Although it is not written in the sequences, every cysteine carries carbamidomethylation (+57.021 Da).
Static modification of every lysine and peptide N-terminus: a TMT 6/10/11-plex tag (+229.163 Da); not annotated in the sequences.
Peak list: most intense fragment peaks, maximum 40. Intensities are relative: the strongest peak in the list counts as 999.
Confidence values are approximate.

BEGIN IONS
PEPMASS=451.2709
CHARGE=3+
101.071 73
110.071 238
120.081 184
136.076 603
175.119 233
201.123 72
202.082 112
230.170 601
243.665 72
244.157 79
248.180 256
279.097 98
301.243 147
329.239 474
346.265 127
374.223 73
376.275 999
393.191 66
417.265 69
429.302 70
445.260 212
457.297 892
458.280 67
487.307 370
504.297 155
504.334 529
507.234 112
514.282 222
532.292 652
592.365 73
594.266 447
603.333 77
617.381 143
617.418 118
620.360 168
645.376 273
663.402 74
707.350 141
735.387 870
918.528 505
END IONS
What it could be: {"VQYDLQK": 0.99}
Mods: only the fixed ones; Chemical formula: C56[13C]8H104N12[15N]2O17; Share of listed intensity explained: 58%; Backbone bonds with an ion: 6 of 6; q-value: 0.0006; Protein: Desmoplakin (DSP, P15924); Location: 1510-1516; Taxon: Homo sapiens; Measured neutral mass: 1350.791 Da; Stretches of unproven order: none
Peak assignments: 101.071 -> Q immonium, 136.076 -> Y immonium, 230.170 -> intact tag, 244.157 -> y2-NH3(2+), 279.097 -> internal-YD, 301.243 -> a1, 329.239 -> b1, 376.275 -> y1, 429.302 -> a2, 457.297 -> b2, 487.307 -> y2-NH3, 504.334 -> y2, 592.365 -> a3, 603.333 -> b3-NH3, 617.418 -> y3, 620.360 -> b3, 735.387 -> b4

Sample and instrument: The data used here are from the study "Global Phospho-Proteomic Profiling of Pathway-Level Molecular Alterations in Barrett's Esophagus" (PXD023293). Taxonomy: Homo sapiens. Sample details: material: esophageal biopsy; multiplexed: Barrett's esophagus, paired adjacent normal and non-Barrett's control biopsies. enzyme=trypsin. Instrument | Q Exactive HF-X. Processing: isotope clusters collapsed and converted to charge 1; other peaks left as measured.